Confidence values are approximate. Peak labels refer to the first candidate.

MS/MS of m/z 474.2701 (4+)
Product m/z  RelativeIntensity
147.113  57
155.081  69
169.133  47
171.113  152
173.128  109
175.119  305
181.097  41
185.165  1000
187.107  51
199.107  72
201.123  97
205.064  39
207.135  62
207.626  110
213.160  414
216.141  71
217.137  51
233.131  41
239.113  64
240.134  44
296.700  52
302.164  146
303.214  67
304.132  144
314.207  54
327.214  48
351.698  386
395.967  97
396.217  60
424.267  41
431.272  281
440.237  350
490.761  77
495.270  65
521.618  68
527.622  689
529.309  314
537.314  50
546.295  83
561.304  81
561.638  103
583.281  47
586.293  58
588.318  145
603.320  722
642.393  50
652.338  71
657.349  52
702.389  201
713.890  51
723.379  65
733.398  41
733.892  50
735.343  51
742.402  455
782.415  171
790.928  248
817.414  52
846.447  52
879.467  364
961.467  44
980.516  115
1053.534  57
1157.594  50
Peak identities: 175.119 [y1 +R]; 303.214 [y2 +K]; 431.272 [y3 +Q]; 216.141 [y3++]; 546.295 [y4 +D]; 603.320 [y5 +G]; 302.164 [y5++]; 702.389 [y6 +V]; 351.698 [y6++]; 817.414 [y7 +D]; 961.467 [y9 +GS]; 1157.594 [y11 +PV]; 657.349 [y12++ +R]; 713.890 [y13++ +I]; 742.402 [y14++ +G]; 495.270 [y14+++]; 790.928 [y15++ +P]; 527.622 [y15+++]; 395.967 [y15++++]; 561.304 [y16+++ +T]; 213.160 [b2 +LV]; 314.207 [b3 +T]; 207.626 [y3-NH3++]; 586.293 [y5-NH3]; 733.398 [y14-H2O++]; 733.892 [y14-NH3++]; 782.415 [y15-NH3++]; 588.318 [b12-NH3++]; 185.165 [a2]; 155.081 [internal-PG]; 171.113 [internal-GI]; 173.128 [internal-VT-CO]; 181.097 [internal-TP-H2O]; 199.107 [internal-TP]; 201.123 [internal-VT]; 327.214 [internal-GIR]; 424.267 [internal-PGIR]; 396.217 [y15++++ isotope]; 561.638 [y16+++ isotope]
Rank 1: LVTPGIRPVGSDVGDQKR
Certainty: 99%
PTMs: none | Calculated mass: 1893.0432 Da | Precursor error: +4.3 ppm | Share of listed intensity explained: 75% | Cleavages seen: 14 of 17 | Taxon: Aliivibrio salmonicida | Precursor neutral mass: 1893.051 Da | Order taken from the database: L1-V2, P8-V9, G10-S11
Probably co-isolated: THSSLGLADFSKR/3 at m/z 473.58, with 239.113 [b2]; 537.314 [y4]; 583.281 [b6]; 652.338 [y5]; 723.379 [y6]

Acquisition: The sample derives from Aliivibrio salmonicida LFI1238. The protein sample was treated with trypsin for digestion. Note that the data were acquired on Q Exactive with HCD fragmentation.